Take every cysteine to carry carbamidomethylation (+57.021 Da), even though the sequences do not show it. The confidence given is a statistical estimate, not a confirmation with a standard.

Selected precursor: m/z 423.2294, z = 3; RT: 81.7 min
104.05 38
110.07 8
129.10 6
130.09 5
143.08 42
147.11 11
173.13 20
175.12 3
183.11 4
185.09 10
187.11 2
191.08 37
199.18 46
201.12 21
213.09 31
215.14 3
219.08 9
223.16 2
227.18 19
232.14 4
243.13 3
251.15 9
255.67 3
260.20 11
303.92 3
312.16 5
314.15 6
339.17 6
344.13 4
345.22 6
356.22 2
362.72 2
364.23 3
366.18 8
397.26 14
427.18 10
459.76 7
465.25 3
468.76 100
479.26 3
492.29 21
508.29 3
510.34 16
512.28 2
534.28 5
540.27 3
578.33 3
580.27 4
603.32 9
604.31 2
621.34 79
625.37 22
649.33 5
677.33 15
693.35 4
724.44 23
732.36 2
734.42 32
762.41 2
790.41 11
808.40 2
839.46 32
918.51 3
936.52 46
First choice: ISMPDVDLHIK (about even, 50%); or ISMPDVDLHLK (about even, 50%)
The I/L forms fit the peaks equally well.
Neutral mass: 1266.666 Da
Peak labels for the leading candidate:
- y1, 147.11
- y2, 260.20
- y3, 397.26
- y4, 510.34
- y4^2, 255.67
- y5, 625.37
- y6, 724.44
- y6^2, 362.72
- y7, 839.46
- y8, 936.52
- y8^2, 468.76
- y9^2, 534.28
- b2, 201.12
- y1-18, 129.10
- y1-17, 130.09
- y8-18^2, 459.76
- b2-18, 183.11
- b3-18, 314.15
- a2, 173.13
- internal PD-28, 185.09
- internal SM-28, 191.08
- internal PD, 213.09
- internal SM, 219.08
- internal LH-28, 223.16
- internal LH, 251.15
- internal PDV, 312.16
- internal MPD, 344.13
- internal LHI, 364.23
- internal DLH, 366.18
- internal PDVD, 427.18
- internal VDLH, 465.25
- internal DLHI, 479.26
- internal PDVDL, 540.27
- internal PDVDLH, 677.33
- Imm-M, 104.05
- Imm-H, 110.07

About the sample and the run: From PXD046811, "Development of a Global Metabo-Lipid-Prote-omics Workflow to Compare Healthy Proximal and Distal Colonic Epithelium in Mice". The sample material stems from Mus musculus. Experimental condition: genotype: wild type; health: healthy. enzyme=trypsin. Acquired on Q Exactive HF-X with HCD.